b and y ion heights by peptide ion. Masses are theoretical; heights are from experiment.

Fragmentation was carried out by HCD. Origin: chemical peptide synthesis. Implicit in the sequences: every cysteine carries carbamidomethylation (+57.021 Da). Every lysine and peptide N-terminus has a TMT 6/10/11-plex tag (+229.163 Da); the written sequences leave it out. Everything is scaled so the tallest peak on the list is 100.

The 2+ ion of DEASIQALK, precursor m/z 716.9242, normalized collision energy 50
```text
peak 345.197 / 100 b1;
peak 376.276 / 48 y1;
peak 474.240 / 88 b2;
peak 489.360 / 20 y2;
peak 545.277 / 60 b3;
peak 560.397 / 12 y3;
peak 632.309 / 88 b4;
peak 688.456 / 5 y4;
peak 745.393 / 17 b5;
peak 873.452 / 20 b6;
peak 944.489 / 5 b7;
peak 959.609 / 1 y7
```

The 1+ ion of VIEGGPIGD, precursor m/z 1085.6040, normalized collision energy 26
```text
peak 329.239 / 38 b1;
peak 401.203 / 9 y4;
peak 442.323 / 52 b2;
peak 458.225 / 4 y5;
peak 515.246 / 5 y6;
peak 571.365 / 98 b3;
peak 628.387 / 46 b4;
peak 644.289 / 8 y7;
peak 685.408 / 87 b5;
peak 757.373 / 21 y8;
peak 782.461 / 10 b6;
peak 895.545 / 100 b7;
peak 952.567 / 53 b8
```

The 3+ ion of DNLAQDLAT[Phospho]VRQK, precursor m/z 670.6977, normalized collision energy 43
```text
peak 330.721 / 20 y3(2+);
peak 345.197 / 87 b1;
peak 376.276 / 100 y1;
peak 380.256 / 63 y4(2+);
peak 459.240 / 96 b2;
peak 504.334 / 53 y2;
peak 572.324 / 94 b3;
peak 643.361 / 72 b4;
peak 771.420 / 20 b5;
peak 886.447 / 93 b6;
peak 999.531 / 13 b7;
peak 1124.639 / 5 y7
```